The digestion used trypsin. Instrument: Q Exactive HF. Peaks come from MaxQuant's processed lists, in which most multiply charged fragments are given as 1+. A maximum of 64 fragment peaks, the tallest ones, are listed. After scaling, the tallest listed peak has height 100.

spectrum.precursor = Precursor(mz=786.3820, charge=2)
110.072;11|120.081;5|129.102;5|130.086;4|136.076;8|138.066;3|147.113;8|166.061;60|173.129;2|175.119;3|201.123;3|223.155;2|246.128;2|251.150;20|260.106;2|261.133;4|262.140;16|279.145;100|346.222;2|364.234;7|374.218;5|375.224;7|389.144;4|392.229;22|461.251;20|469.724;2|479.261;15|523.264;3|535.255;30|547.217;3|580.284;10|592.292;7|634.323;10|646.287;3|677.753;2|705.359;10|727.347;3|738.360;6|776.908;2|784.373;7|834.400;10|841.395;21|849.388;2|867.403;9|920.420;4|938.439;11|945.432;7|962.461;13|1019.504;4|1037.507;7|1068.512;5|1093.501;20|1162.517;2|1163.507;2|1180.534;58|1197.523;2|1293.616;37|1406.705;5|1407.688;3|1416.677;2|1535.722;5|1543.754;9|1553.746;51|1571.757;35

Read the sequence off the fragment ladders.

Precursor at m/z 786.3820 and 2+, hence neutral mass 1570.749 Da.

For the y series, read from the C-terminus and start from water plus a proton (19.018):
y1 147.113: +128.095 = K
y2 262.140: +115.027 = D
y3 375.224: +113.084 = L/I
y4 535.255: +160.031 = C(+57.02)
y5 634.323: +99.068 = V
y6 705.359: +71.036 = A
y7 834.400: +129.041 = E
y8 962.461: +128.061 = Q
y9 1093.501: +131.040 = M
y10 1180.534: +87.033 = S
y11 1293.616: +113.082 = L/I
y12 1406.705: +113.089 = L/I
Step from the last y ion to MH+: 165.05 = H with the terminal +27.99

For the b series, read from the N-terminus and start from a proton (1.007):
b1 166.061: +165.054 = H with the terminal +27.99
b2 279.145: +113.084 = L/I
b3 392.229: +113.084 = L/I
b4 479.261: +87.032 = S
b6 738.360: +259.099 = perhaps C(+57.02) + V, or M + Q (order unknown)
b7 867.403: +129.043 = E
b8 938.439: +71.036 = A
b9 1037.507: +99.068 = V

For the matched peptide, (fo)-HLLSMQEAVC(cam)IDK, the calculated mass is 1570.748 Da. The mass differences alone cannot distinguish L from I.

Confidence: highly likely, 85%
Explained peaks: imm(H) (110.07) | y1-H2O (129.10) | y1-NH3 (130.09) | a1 (138.07) | y1 (147.11) | b1 (166.06) | internal LS-CO (173.13) | internal LS (201.12) | a2 (251.15) | internal MQ (260.11) | b2-H2O (261.13) | y2 (262.14) | b2 (279.15) | a3 (364.23) | b3-H2O (374.22) | y3 (375.22) | b3 (392.23) | b4-H2O (461.25) | b8++ (469.72) | b4 (479.26) | y4 (535.26) | b5-H2O (592.29) | y5 (634.32) | y6 (705.36) | b6 (738.36) | y7 (834.40) | b7-H2O (849.39) | b7 (867.40) | b8 (938.44) | y8-NH3 (945.43) | y8 (962.46) | b9-H2O (1019.50) | b9 (1037.51) | y9 (1093.50) | y10-H2O (1162.52) | y10-NH3 (1163.51) | y10 (1180.53) | y11 (1293.62) | y12 (1406.71) | prec (1571.76)